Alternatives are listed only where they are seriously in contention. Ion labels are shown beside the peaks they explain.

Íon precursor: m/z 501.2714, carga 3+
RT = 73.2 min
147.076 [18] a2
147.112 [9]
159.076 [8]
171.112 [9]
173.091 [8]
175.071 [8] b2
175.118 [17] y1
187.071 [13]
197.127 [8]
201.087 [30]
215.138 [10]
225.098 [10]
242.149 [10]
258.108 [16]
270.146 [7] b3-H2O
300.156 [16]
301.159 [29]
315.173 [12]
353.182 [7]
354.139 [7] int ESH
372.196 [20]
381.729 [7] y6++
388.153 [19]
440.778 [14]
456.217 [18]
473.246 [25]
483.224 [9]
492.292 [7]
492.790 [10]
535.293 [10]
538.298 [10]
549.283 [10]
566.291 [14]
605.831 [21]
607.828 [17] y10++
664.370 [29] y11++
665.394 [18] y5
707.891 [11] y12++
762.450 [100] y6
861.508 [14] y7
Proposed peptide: SSLESHVPYTILR
Estimated confidence: very strong
Runners-up: -
Calculated monoisotopic mass: 1500.7936 Da | Explained intensity: 40% | Backbone bonds with an ion: 7 of 12 | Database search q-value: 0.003 | Order not shown by the fragments: E4-H6, Y9-L12

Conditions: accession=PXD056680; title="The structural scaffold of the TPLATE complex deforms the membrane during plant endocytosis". Biological source: Arabidopsis thaliana. Purified TPLATE complex crosslinked with DSSO in solution, reduced, alkylated, Trypsin/LysC digested; nanoLC on 50 cm μPAC C18 column, Orbitrap Fusion Lumos data-dependent acquisition with stepped HCD. Protease used: trypsin.